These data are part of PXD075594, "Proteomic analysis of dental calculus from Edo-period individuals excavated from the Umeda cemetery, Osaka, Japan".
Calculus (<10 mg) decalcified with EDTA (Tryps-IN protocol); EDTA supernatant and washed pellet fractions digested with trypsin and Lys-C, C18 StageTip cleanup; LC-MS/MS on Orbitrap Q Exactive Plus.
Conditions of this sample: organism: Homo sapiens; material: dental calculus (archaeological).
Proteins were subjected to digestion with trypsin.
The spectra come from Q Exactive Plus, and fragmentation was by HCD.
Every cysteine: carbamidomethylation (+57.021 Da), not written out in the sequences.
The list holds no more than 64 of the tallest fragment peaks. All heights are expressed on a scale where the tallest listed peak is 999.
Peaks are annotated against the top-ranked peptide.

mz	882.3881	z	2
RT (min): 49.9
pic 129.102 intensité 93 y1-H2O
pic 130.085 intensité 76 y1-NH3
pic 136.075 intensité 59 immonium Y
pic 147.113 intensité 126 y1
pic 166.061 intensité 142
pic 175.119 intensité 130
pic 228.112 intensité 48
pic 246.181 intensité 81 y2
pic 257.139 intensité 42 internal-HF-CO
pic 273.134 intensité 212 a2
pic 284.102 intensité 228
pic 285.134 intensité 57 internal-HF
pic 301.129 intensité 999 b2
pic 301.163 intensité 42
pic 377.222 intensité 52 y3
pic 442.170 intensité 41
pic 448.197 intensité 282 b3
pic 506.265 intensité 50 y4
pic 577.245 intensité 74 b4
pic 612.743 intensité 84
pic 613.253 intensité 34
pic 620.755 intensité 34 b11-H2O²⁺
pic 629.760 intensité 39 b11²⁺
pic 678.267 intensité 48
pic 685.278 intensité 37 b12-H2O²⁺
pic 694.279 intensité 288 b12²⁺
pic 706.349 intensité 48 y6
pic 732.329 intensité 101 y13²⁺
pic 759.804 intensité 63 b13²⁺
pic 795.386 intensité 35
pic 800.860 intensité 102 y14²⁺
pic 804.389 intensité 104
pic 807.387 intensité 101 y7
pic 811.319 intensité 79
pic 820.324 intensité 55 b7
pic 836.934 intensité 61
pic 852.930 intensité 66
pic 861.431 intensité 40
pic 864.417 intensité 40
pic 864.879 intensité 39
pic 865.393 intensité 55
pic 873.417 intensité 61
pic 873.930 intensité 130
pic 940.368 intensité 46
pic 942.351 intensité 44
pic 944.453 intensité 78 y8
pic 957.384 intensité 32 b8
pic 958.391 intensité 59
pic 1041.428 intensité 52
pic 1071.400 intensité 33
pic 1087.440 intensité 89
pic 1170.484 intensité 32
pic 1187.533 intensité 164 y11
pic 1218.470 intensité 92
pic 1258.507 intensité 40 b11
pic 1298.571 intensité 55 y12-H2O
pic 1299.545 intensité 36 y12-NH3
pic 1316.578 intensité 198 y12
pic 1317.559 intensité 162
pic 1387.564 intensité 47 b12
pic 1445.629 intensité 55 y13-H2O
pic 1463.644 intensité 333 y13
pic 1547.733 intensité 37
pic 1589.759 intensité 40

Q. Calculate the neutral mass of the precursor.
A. That works out to 1762.762 Da: (m/z − 1.00728) × 2.

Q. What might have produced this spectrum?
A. YHFEGGEHTAEEMVK (prob. 99%)

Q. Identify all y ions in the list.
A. y1, y2, y3, y4, y6, y7, y8, y11, y12, y13 and y14.

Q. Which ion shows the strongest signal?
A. m/z 301.129 is b2: the first 2 residues (YH), charge 1+.

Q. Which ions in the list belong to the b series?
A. b2, b3, b4, b7, b8, b11, b12 and b13.